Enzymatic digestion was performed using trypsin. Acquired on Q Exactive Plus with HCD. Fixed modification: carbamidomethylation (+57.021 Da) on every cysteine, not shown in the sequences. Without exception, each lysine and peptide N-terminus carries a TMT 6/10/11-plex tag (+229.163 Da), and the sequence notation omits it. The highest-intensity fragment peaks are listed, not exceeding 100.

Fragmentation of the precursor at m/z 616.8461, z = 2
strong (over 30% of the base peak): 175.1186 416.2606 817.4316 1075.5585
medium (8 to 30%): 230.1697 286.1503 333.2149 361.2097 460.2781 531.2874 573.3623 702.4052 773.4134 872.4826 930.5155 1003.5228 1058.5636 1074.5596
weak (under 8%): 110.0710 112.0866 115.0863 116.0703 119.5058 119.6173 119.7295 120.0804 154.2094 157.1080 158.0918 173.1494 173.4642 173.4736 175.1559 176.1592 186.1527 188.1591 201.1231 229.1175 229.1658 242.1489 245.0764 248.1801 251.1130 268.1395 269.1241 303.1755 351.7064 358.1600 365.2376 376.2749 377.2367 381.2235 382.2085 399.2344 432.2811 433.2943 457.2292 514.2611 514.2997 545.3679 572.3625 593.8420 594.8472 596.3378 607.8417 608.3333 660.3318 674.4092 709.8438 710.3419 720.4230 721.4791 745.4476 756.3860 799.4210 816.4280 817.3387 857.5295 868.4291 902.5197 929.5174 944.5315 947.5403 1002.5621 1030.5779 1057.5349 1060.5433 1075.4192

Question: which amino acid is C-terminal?
Arginine [R].

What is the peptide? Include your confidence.
1. MVIEDLQR, secure, 99%

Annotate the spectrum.
m/z 112.0866: imm. R-NH3
m/z 157.1080: y1-H2O
m/z 158.0918: y1-NH3
m/z 175.1186: y1
m/z 201.1231: internal DL-CO
m/z 229.1175: internal DL
m/z 230.1697: whole tag
m/z 242.1489: internal LQ
m/z 245.0764: internal ED
m/z 286.1503: y2-NH3
m/z 303.1755: y2
m/z 333.2149: a1
m/z 358.1600: internal IED
m/z 361.2097: b1
m/z 399.2344: y3-NH3
m/z 416.2606: y3
m/z 432.2811: a2
m/z 457.2292: internal VIED
m/z 460.2781: b2
m/z 514.2611: y4-NH3
m/z 531.2874: y4
m/z 545.3679: a3
m/z 573.3623: b3
m/z 607.8417: precursor-H2O²⁺
m/z 608.3333: precursor-NH3²⁺
m/z 660.3318: y5
m/z 674.4092: a4
m/z 702.4052: b4
m/z 756.3860: y6-NH3
m/z 773.4134: y6
m/z 799.4210: b5-H2O
m/z 817.4316: b5
m/z 872.4826: y7
m/z 902.5197: a6
m/z 930.5155: b6
m/z 1030.5779: a7
m/z 1058.5636: b7

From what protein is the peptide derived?
Argininosuccinate synthase (CTHT_0016030, G0S254, Chaetomium thermophilum), residues 84 to 91.

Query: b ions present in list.
b1, b2, b3, b4, b5, b6 and b7.

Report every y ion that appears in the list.
y1, y2, y3, y4, y5, y6 and y7.

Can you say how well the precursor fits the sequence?
Calc. m/z 616.8472, error -1.7 ppm.